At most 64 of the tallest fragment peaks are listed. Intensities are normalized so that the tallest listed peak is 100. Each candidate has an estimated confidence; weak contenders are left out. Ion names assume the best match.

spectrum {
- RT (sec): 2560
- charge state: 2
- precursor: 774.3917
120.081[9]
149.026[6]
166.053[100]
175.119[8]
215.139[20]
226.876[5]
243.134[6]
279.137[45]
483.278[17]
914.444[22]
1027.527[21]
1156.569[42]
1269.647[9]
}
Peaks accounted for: y1 (166.053); y2 (279.137); b4 (483.278); b8 (914.444); b9 (1027.527); b10 (1156.569); b11 (1269.647); y2-64 (215.139); internal EL (243.134); Imm-F (120.081)
Peptide: FVVHNTSELELLM(ox) [99%]
Formula: C69H110N16O22S; Mass error: -0.8 ppm; Backbone bonds with an ion: 6 of 12; Source protein: Large ribosomal subunit protein eL32z (RPL32A, P49211); Position in protein: 75-87; Taxon: Arabidopsis thaliana; Cleavage: one end was not made by the enzyme; Residues whose order the peaks leave open: F1-H4, N5-E8

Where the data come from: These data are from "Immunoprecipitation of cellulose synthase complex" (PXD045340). The sample was obtained from Arabidopsis thaliana. Experimental condition: material: seedlings; genotype: expressing LTi6b-GFP; treatment: control bait LTi6b-GFP; time: 10 days old; extract: GFP-Trap immunoprecipitation, on-bead trypsin digest. Proteins were digested with trypsin. Data were collected with HCD fragmentation on Q Exactive.